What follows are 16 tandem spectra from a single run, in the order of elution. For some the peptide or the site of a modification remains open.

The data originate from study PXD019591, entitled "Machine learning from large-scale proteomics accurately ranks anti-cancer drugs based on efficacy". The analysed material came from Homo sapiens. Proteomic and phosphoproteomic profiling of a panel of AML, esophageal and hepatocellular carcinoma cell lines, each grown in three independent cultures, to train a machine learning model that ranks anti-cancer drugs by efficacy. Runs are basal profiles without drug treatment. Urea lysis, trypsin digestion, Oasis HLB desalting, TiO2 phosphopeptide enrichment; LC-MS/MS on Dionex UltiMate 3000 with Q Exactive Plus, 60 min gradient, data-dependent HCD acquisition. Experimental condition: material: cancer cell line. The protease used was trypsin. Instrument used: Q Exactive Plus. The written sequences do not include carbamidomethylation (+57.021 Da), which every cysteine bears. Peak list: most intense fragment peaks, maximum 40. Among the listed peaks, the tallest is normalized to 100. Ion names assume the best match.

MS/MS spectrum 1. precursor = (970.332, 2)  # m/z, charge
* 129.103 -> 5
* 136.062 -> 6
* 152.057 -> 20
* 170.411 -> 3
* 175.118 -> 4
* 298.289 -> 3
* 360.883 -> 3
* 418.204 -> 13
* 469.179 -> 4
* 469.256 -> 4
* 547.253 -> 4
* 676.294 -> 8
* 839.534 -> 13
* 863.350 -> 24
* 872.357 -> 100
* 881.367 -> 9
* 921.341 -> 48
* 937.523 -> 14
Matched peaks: 175.118 [y1 +R] | 418.204 [y4 +GGE] | 547.253 [y5 +E] | 676.294 [y6 +E] | 921.341 [p-H3PO4^2+]
Candidates:
#1 KGS[+79.9663]GS[+79.9663]EQEGEDEEGGER (confidence 0.90)
Calculated monoisotopic mass: 1938.6518 Da
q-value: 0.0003
Residues the ladder does not order: K1-D11, G14-E16

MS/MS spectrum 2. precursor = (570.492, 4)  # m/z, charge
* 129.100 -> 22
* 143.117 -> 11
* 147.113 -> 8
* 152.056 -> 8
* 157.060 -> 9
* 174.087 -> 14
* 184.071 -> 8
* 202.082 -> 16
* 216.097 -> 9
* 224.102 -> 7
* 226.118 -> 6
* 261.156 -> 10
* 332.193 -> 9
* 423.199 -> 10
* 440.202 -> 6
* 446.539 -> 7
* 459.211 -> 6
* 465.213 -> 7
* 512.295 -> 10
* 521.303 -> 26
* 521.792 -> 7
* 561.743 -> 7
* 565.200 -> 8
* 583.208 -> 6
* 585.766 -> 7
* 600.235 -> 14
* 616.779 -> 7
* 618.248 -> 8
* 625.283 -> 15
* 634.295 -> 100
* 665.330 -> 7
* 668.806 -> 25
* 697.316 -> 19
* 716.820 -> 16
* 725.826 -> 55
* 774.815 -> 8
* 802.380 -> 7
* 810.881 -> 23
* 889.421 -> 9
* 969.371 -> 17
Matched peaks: 147.113 [y1 +K] | 261.156 [y2 +N] | 332.193 [y3 +A] | 665.330 [y6 +TTM] | 802.380 [y7 +H] | 889.421 [y8 +S] | 585.766 [y11^2+ +GSH] | 634.295 [y12^2+ +P] | 423.199 [y12^3+] | 774.815 [y15^2+ +GGS[+79.9663]] | 202.082 [b2 +NS] | 618.248 [b7] | 129.100 [y1-H2O] | 668.806 [y13-H3PO4^2+] | 697.316 [y14-H3PO4^2+] | 725.826 [y15-H3PO4^2+] | 810.881 [y17-H3PO4^2+] | 184.071 [b2-H2O] | 600.235 [b7-H2O] | 174.087 [a2] | 216.097 [internal-SQ]
Candidates:
#1 NSGSSQGLGGS[+79.9663]PGSHSHTTMANK (confidence 0.98)
Calculated monoisotopic mass: 2277.9434 Da
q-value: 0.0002
Residues the ladder does not order: N1-S2, G3-G7, G9-S11, G13-H15, T18-M20

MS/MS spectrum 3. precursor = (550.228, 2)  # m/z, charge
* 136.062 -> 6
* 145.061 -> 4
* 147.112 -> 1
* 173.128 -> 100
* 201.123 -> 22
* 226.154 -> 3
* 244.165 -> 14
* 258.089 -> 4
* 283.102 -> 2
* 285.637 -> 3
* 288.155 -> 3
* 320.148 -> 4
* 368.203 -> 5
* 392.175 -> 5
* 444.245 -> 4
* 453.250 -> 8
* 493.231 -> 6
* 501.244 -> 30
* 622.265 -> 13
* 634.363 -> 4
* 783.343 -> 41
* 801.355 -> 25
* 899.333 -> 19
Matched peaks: 147.112 [y1 +K] | 244.165 [y2 +P] | 501.244 [y4 +PC] | 899.333 [y8] | 201.123 [b2 +SL] | 288.155 [b3 +S] | 226.154 [y2-H2O] | 285.637 [y5-H3PO4^2+] | 801.355 [y8-H3PO4] | 173.128 [a2] | 145.061 [internal-SG] | 258.089 [internal-PC]
Candidates:
#1 SLSGSS[+79.9663]PCPK (confidence 0.95)
#2 SLSGS[+79.9663]SPCPK (confidence 0.05)
Calculated monoisotopic mass: 1098.4417 Da
Residues the ladder does not order: S1-L2, G4-S6, P7-C8

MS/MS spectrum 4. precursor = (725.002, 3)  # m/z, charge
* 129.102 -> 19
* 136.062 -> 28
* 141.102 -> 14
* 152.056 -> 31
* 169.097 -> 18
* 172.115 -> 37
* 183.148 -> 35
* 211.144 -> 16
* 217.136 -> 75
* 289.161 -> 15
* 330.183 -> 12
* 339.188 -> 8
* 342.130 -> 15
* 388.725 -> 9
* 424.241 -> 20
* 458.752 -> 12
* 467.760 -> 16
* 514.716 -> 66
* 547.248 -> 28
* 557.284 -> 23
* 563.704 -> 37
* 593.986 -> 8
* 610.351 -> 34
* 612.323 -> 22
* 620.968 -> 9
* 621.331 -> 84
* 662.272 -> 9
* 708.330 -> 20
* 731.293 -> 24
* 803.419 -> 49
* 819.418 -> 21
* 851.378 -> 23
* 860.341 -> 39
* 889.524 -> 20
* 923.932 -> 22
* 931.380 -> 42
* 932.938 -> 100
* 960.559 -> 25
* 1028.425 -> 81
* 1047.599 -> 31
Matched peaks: 289.161 [y2 +NR] | 547.248 [y4 +EE] | 662.272 [y5 +D] | 563.704 [y9^2+] | 211.144 [b2 +LP] | 889.524 [b8] | 960.559 [b9 +A] | 1047.599 [b10 +S] | 731.293 [y6-H3PO4] | 860.341 [y7-H3PO4] | 931.380 [y8-H3PO4] | 1028.425 [y9-H3PO4] | 514.716 [y9-H3PO4^2+] | 932.938 [y17-H3PO4^2+] | 183.148 [a2] | 141.102 [internal-PA-CO] | 169.097 [internal-PA]
Candidates:
#1 LPPRQPTVASPAES[+79.9663]DEENR (confidence 0.99)
Calculated monoisotopic mass: 2171.9848 Da
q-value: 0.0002
Residues the ladder does not order: L1-P2, P3-V8, P11-S14, N18-R19

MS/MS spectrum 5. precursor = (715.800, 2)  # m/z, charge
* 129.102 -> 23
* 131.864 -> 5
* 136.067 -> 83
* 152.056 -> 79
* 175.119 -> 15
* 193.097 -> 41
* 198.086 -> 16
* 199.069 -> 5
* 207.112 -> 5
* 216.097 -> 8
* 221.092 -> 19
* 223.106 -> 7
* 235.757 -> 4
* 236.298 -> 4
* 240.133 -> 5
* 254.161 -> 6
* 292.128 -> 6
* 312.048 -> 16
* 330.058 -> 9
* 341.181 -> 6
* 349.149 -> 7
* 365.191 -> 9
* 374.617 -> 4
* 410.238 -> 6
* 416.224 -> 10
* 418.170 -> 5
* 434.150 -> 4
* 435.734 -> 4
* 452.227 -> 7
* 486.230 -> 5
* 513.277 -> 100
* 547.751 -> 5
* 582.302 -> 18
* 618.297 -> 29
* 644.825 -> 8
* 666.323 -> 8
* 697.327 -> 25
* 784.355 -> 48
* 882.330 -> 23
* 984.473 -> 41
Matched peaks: 175.119 [y1 +R] | 416.224 [y4 +PGS] | 513.277 [y5 +P] | 882.330 [y8 +SDS[+79.9663]] | 221.092 [b2 +GY] | 349.149 [b3 +Q] | 582.302 [y6-H3PO4] | 697.327 [y7-H3PO4] | 784.355 [y8-H3PO4] | 984.473 [y10-H3PO4] | 418.170 [b4-H2O] | 193.097 [a2] | 198.086 [internal-QS-H2O] | 216.097 [internal-QS] | 292.128 [internal-YQ]
Candidates:
#1 GYQSLSDS[+79.9663]PPGSR (confidence 0.99)
Calculated monoisotopic mass: 1429.5875 Da
Residues the ladder does not order: G1-Y2, S4-L5, S6-S8, P10-S12

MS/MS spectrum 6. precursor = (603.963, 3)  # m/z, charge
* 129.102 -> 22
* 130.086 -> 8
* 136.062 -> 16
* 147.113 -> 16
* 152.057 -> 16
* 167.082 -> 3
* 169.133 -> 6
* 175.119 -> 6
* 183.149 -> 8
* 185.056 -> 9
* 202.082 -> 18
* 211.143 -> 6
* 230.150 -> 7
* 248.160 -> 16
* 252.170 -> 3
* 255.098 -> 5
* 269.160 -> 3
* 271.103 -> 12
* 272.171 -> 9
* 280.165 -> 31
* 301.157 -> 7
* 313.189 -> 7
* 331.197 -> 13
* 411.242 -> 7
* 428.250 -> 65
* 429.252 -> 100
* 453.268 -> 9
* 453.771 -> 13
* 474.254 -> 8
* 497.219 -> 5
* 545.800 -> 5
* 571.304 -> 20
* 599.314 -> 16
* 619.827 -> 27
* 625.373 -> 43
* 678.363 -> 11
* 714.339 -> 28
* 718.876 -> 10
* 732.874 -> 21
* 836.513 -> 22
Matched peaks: 147.113 [y1 +K] | 248.160 [y2 +T] | 474.254 [y4 +PE] | 599.314 [b5] | 714.339 [b6 +D] | 129.102 [y1-H2O] | 130.086 [y1-NH3] | 230.150 [y2-H2O] | 619.827 [b11-H3PO4^2+] | 732.874 [b13-H3PO4^2+] | 571.304 [p-H3PO4^3+]
Candidates:
#1 DRVLDDVSIRS[+79.9663]PETK (confidence 0.75)
#2 DRVLDDVS[+79.9663]IRSPETK (confidence 0.15)

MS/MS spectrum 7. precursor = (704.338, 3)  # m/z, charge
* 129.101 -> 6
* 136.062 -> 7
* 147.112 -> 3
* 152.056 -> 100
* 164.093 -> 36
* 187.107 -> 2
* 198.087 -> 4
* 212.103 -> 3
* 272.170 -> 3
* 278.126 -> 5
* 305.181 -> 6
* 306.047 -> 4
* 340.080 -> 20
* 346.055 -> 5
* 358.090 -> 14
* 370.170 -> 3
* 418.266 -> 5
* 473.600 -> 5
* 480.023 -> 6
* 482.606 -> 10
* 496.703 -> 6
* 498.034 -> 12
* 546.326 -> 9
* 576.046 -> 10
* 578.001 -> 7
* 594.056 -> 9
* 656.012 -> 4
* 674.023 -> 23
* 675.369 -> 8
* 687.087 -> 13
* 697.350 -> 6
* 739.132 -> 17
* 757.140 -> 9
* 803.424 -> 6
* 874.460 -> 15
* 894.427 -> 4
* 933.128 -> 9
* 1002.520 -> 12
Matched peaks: 147.112 [y1 +K] | 305.181 [y3 +GT] | 418.266 [y4 +L] | 546.326 [y6 +GA] | 675.369 [y7 +E] | 803.424 [y8 +Q] | 874.460 [y9 +A] | 1002.520 [y10 +Q] | 129.101 [y1-H2O] | 697.350 [b6-H3PO4] | 496.703 [b8-H2O^2+]
Candidates:
#1 KQS[+79.9663]EELQSVQAQEGALGTK (confidence 0.65)
#2 KQSEELQS[+79.9663]VQAQEGALGTK (confidence 0.35)

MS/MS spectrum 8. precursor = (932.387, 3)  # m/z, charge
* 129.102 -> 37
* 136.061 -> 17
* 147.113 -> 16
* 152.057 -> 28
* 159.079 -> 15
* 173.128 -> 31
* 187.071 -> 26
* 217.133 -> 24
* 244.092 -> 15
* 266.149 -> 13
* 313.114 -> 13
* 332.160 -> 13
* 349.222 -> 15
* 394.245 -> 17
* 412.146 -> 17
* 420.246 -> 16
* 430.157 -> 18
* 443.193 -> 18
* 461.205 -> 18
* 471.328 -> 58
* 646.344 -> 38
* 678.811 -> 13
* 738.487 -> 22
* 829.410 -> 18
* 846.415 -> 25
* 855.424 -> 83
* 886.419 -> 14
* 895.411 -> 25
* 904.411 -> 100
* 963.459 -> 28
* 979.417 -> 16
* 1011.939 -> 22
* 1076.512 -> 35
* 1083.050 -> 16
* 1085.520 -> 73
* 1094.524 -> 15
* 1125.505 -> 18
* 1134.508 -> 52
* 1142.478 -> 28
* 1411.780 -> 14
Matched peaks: 147.113 [y1 +K] | 420.246 [y4 +TAT] | 646.344 [y6 +PE] | 187.071 [b2 +GE] | 244.092 [b3 +G] | 430.157 [b5 +DA] | 129.102 [y1-H2O] | 979.417 [y9-H3PO4] | 904.411 [y17-H3PO4^2+] | 1134.508 [y21-H3PO4^2+] | 412.146 [b5-H2O] | 159.079 [a2] | 332.160 [internal-PFS] | 461.205 [internal-PFSE]
Candidates:
#1 GEGDAPFSEPGTTSTQRPS[+79.9663]S[+79.9663]PETATK (confidence 0.45)
#2 GEGDAPFSEPGTTS[+79.9663]TQRPSS[+79.9663]PETATK (confidence 0.10)
#3 GEGDAPFSEPGTT[+79.9663]STQRPSS[+79.9663]PETATK (confidence 0.05)
#4 GEGDAPFSEPGT[+79.9663]TSTQRPSS[+79.9663]PETATK (confidence 0.05)

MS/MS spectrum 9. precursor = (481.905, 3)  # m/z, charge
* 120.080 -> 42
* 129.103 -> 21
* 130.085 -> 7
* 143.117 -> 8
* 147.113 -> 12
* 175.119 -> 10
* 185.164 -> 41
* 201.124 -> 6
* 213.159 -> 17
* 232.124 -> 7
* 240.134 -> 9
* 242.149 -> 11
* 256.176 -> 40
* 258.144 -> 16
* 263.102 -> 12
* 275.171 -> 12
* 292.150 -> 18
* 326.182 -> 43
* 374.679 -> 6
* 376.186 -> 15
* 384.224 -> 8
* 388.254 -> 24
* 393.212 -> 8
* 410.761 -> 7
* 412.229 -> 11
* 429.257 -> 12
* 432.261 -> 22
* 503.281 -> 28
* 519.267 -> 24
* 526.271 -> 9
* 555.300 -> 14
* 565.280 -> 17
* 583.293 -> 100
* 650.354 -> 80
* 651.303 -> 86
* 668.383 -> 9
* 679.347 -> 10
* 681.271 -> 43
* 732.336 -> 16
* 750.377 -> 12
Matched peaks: 147.113 [y1 +K] | 275.171 [y2 +Q] | 388.254 [y3 +L] | 503.281 [y4 +D] | 650.354 [y5 +F] | 256.176 [b2 +RV] | 681.271 [b6] | 129.103 [y1-H2O] | 130.085 [y1-NH3] | 258.144 [y2-NH3] | 120.080 [b2-NH3^2+] | 326.182 [b3-NH3] | 412.229 [b4-H3PO4] | 526.271 [b5-H3PO4] | 583.293 [b6-H3PO4] | 292.150 [b6-H3PO4^2+] | 242.149 [internal-LQ] | 263.102 [internal-FD] | 376.186 [internal-IFD]
Candidates:
#1 RVSS[+79.9663]NGIFDLQK (confidence 0.50)
#2 RVS[+79.9663]SNGIFDLQK (confidence 0.45)

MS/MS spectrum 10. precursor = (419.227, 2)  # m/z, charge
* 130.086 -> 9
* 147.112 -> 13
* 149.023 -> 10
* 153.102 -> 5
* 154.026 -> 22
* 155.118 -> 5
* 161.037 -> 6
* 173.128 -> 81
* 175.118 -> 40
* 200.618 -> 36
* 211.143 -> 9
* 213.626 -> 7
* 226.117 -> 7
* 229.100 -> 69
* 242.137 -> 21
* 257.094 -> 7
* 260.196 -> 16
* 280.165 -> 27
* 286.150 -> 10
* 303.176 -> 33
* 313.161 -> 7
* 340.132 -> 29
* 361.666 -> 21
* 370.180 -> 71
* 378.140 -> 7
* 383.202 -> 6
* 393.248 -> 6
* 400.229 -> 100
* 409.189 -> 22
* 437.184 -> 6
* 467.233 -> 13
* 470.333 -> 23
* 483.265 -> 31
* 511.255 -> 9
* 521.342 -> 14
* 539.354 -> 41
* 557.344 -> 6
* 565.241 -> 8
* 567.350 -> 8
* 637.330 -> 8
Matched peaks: 147.112 [y1 +K] | 260.196 [y2 +I] | 470.333 [y4 +PL] | 637.330 [y5 +S[+79.9663]] | 130.086 [y1-NH3] | 539.354 [y5-H3PO4] | 173.128 [a2] | 340.132 [a3] | 378.140 [internal-LS[+79.9663]P]
Candidates:
#1 SLS[+79.9663]PLIK (confidence 0.95)
Calculated monoisotopic mass: 836.4409 Da
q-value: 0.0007
Residues the ladder does not order: S1-L2, P4-L5

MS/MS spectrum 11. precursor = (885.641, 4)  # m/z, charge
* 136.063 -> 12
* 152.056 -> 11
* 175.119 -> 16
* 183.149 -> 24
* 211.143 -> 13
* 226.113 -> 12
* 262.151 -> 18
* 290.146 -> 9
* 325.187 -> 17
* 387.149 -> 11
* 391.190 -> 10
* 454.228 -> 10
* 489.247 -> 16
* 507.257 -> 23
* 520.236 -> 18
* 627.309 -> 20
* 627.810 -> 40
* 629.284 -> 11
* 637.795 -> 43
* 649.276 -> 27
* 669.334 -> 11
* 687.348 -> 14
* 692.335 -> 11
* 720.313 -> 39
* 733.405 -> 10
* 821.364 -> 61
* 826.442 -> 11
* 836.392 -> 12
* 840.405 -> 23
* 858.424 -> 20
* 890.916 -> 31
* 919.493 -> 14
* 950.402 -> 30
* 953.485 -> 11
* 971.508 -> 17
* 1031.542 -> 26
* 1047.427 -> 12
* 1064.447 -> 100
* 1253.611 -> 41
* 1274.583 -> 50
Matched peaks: 175.119 [y1 +R] | 262.151 [y2 +S] | 391.190 [y3 +E] | 520.236 [y4 +E] | 649.276 [y5 +E] | 720.313 [y6 +A] | 821.364 [y7 +T] | 950.402 [y8 +E] | 1064.447 [y9 +N] | 1274.583 [y11 +PL] | 637.795 [y11^2+] | 890.916 [y16^2+] | 858.424 [b9] | 971.508 [b10 +I] | 1047.427 [y9-NH3] | 629.284 [y11-NH3^2+] | 840.405 [b9-H2O] | 953.485 [b10-H2O] | 183.149 [internal-PL-CO] | 211.143 [internal-PL] | 325.187 [internal-PLN] | 454.228 [internal-PLNE] | 507.257 [internal-PPPSQ]
Candidates:
#1 APVSSTESVIQSNT[+79.9663]PT[+79.9663]PPPSQPLNETAEEESR (confidence 0.50)
#2 APVSSTESVIQS[+79.9663]NTPT[+79.9663]PPPSQPLNETAEEESR (confidence 0.20)
#3 APVSSTESVIQS[+79.9663]NT[+79.9663]PTPPPSQPLNETAEEESR (confidence 0.10)

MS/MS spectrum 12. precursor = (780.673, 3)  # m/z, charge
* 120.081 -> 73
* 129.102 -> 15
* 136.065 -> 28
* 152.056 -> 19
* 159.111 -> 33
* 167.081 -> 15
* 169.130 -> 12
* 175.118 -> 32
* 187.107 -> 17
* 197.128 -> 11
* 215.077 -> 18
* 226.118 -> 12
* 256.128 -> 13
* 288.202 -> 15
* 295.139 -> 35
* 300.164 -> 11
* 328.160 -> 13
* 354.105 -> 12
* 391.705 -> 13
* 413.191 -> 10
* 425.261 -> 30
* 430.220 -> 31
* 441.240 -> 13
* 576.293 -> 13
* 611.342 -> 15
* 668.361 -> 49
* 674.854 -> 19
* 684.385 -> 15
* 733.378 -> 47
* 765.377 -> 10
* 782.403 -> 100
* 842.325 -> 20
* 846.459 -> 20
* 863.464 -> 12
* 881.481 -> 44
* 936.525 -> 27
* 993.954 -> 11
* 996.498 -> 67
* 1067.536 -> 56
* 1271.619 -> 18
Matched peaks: 175.118 [y1 +R] | 288.202 [y2 +L] | 425.261 [y3 +H] | 611.342 [y4 +W] | 668.361 [y5 +G] | 782.403 [y6 +N] | 391.705 [y6^2+] | 441.240 [y7^2+ +V] | 996.498 [y8 +D] | 1067.536 [y9 +A] | 1271.619 [y11 +GF] | 993.954 [y18^2+] | 187.107 [b2 +SV] | 354.105 [b3 +S[+79.9663]] | 765.377 [y6-NH3] | 256.128 [b3-H3PO4] | 159.111 [a2] | 226.118 [internal-PQ] | 120.081 [immonium F]
Candidates:
#1 SVS[+79.9663]PQNSDSSGFADVNGWHLR (confidence 0.98)
Calculated monoisotopic mass: 2338.9968 Da
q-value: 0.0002
Residues the ladder does not order: S1-V2, P4-S10, G11-F12

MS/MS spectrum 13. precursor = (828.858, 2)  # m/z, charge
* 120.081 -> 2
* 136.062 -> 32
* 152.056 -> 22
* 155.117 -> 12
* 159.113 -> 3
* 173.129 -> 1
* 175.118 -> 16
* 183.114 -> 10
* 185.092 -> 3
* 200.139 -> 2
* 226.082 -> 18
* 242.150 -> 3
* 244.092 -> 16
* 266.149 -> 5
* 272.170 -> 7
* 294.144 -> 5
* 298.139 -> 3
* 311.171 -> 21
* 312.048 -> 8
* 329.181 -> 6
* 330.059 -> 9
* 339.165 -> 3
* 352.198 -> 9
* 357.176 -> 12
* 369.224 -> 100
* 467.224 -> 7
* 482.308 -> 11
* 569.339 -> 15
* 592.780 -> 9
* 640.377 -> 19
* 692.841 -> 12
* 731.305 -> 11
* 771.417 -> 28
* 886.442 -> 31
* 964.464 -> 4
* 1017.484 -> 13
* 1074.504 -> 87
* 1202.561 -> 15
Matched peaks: 175.118 [y1 +R] | 272.170 [y2 +P] | 369.224 [y3 +P] | 482.308 [y4 +L] | 569.339 [y5 +S] | 640.377 [y6 +A] | 771.417 [y7 +M] | 886.442 [y8 +D] | 1017.484 [y9 +M] | 1074.504 [y10 +G] | 1202.561 [y11 +Q] | 352.198 [y3-NH3] | 592.780 [y11-H2O^2+] | 692.841 [y13-H3PO4^2+] | 244.092 [b3-H3PO4] | 357.176 [b4-H3PO4] | 242.150 [internal-LQ]
Candidates:
#1 SSS[+79.9663]LQGMDMASLPPR (confidence 0.70)
#2 SS[+79.9663]SLQGMDMASLPPR (confidence 0.20)
#3 S[+79.9663]SSLQGMDMASLPPR (confidence 0.10)

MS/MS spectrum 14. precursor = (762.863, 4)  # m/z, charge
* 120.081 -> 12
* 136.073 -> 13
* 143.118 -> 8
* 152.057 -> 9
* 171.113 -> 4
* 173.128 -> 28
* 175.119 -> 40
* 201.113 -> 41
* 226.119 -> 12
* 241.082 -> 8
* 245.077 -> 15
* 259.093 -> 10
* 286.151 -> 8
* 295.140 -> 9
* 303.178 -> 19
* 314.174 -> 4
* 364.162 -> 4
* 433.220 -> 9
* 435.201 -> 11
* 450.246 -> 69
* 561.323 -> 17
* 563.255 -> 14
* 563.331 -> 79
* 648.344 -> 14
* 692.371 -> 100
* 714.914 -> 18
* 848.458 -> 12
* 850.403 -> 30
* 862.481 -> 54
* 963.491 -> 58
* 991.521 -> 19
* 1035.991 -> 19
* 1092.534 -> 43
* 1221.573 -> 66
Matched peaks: 175.119 [y1 +R] | 303.178 [y2 +Q] | 450.246 [y3 +F] | 563.331 [y4 +L] | 692.371 [y5 +E] | 862.481 [y7 +VA] | 991.521 [y8 +E] | 286.151 [y2-NH3] | 433.220 [y3-NH3] | 143.118 [internal-VA-CO] | 171.113 [internal-VA] | 226.119 [internal-PQ] | 241.082 [internal-EE-H2O] | 245.077 [internal-DE] | 259.093 [internal-EE] | 314.174 [internal-AEL] | 648.344 [internal-PPRPAE] | 120.081 [immonium F]
Candidates:
#1 S[+79.9663]LSSSPQAQPPRPAELSDEEVAELFQR (confidence 0.35)
#2 SLSSS[+79.9663]PQAQPPRPAELSDEEVAELFQR (confidence 0.35)
#3 SLS[+79.9663]SSPQAQPPRPAELSDEEVAELFQR (confidence 0.10)
#4 SLSS[+79.9663]SPQAQPPRPAELSDEEVAELFQR (confidence 0.10)

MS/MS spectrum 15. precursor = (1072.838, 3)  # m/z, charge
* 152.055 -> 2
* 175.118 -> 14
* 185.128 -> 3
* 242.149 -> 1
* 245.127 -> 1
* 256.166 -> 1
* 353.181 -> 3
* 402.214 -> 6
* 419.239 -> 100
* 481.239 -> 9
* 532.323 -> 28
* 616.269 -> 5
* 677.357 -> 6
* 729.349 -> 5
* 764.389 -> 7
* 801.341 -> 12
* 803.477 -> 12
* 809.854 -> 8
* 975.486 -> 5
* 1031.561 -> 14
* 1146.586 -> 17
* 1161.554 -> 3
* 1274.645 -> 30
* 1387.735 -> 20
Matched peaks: 175.118 [y1 +R] | 419.239 [y3 +PF] | 532.323 [y4 +I] | 803.477 [y7 +GTI] | 1031.561 [y9 +NN] | 1146.586 [y10 +D] | 1274.645 [y11 +Q] | 1387.735 [y12 +I] | 353.181 [b4] | 481.239 [b5 +Q] | 402.214 [y3-NH3] | 677.357 [b7-H2O] | 764.389 [b8-H3PO4] | 975.486 [b10-H3PO4] | 1161.554 [b12-H3PO4] | 242.149 [internal-IQ] | 245.127 [internal-PF]
Candidates:
#1 PGPTQTLS[+79.9663]PNGENNNDIIQDNNGTIIPFR (confidence 0.75)
#2 PGPTQT[+79.9663]LSPNGENNNDIIQDNNGTIIPFR (confidence 0.15)

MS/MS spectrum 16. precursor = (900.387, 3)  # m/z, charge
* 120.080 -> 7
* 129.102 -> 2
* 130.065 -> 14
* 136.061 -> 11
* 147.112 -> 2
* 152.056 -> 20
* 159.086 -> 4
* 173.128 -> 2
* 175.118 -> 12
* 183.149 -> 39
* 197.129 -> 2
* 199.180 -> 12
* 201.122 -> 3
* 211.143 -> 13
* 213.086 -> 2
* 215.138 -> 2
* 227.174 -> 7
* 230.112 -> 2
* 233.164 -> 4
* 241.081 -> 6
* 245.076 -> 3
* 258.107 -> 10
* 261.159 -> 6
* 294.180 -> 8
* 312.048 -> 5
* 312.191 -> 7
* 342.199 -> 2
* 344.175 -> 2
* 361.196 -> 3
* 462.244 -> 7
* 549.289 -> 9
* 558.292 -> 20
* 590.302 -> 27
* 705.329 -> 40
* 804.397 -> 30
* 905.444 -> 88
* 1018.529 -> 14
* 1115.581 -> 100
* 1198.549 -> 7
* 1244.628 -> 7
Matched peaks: 175.118 [y1 +R] | 361.196 [y2 +W] | 462.244 [y3 +T] | 590.302 [y4 +Q] | 705.329 [y5 +D] | 804.397 [y6 +V] | 905.444 [y7 +T] | 1018.529 [y8 +I] | 1115.581 [y9 +P] | 558.292 [y9^2+] | 1244.628 [y10 +E] | 227.174 [b2 +IL] | 342.199 [b3 +D] | 549.289 [y9-H2O^2+] | 199.180 [a2] | 173.128 [internal-TV-CO] | 183.149 [internal-PI-CO] | 197.129 [internal-IT-H2O] | 201.122 [internal-TV] | 211.143 [internal-PI] | 215.138 [internal-IT] | 230.112 [internal-QT] | 245.076 [internal-DE] | 258.107 [internal-EQ] | 294.180 [internal-PIT-H2O] | 312.191 [internal-PIT]
Candidates:
#1 ILDEDS[+79.9663]WSDGEQEPITVDQTWR (confidence 0.55)
#2 ILDEDSWS[+79.9663]DGEQEPITVDQTWR (confidence 0.45)